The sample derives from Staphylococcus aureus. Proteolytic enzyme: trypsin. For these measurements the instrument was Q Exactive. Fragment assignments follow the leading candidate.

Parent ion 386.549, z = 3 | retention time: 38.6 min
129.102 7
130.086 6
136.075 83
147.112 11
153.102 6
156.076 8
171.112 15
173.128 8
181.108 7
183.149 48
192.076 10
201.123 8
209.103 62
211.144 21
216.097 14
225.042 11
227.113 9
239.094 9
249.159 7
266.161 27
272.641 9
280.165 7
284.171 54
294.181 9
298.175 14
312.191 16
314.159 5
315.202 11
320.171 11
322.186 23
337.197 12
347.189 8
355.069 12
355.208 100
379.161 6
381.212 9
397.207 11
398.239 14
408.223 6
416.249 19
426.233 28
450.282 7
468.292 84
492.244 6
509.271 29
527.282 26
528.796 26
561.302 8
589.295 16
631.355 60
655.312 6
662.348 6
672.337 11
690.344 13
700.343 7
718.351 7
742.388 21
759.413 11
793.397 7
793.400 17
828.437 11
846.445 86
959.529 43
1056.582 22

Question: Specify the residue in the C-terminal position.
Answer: Lysine [K].

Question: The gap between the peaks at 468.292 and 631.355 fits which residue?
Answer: Subtraction gives 163.063, which matches the residue mass of tyrosine (Y) (163.063).

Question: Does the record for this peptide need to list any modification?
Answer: None to report.

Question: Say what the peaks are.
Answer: 129.102 y1-H2O; 130.086 y1-NH3; 136.075 imm(Y); 147.112 y1; 171.112 a2; 173.128 internal-LS-CO; 181.108 internal-AH-CO; 183.149 internal-PL-CO; 201.123 internal-LS; 209.103 internal-AH; 211.144 internal-PL; 216.097 internal-SQ; 266.161 y2-H2O; 280.165 internal-PLS-H2O; 284.171 y2; 294.181 b3-H2O; 298.175 internal-PLS; 312.191 b3; 322.186 internal-LAH; 337.197 y3-H2O; 355.208 y3; 379.161 internal-SQY; 381.212 b4-H2O; 426.233 internal-PLSQ; 450.282 y4-H2O; 468.292 y4; 492.244 internal-LSQY; 509.271 b5-H2O; 527.282 b5; 528.796 y9++; 589.295 internal-PLSQY; 631.355 y5; 662.348 a6; 672.337 b6-H2O; 690.344 b6; 742.388 y6-NH3; 759.413 y6; 828.437 y7-H2O; 846.445 y7; 959.529 y8; 1056.582 y9

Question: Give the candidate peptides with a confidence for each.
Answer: TPLSQYLAHK
Confidence in the match: 0.99
Other possibilities: none in contention

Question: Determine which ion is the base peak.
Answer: The peak at m/z 355.208 is the ion y3, which here means the last 3 residues (AHK), charge 1+.

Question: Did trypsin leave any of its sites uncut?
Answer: Missed cleavages: none.

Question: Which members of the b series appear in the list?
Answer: b3, b5 and b6.

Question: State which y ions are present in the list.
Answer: y1, y2, y3, y4, y5, y6, y7, y8 and y9.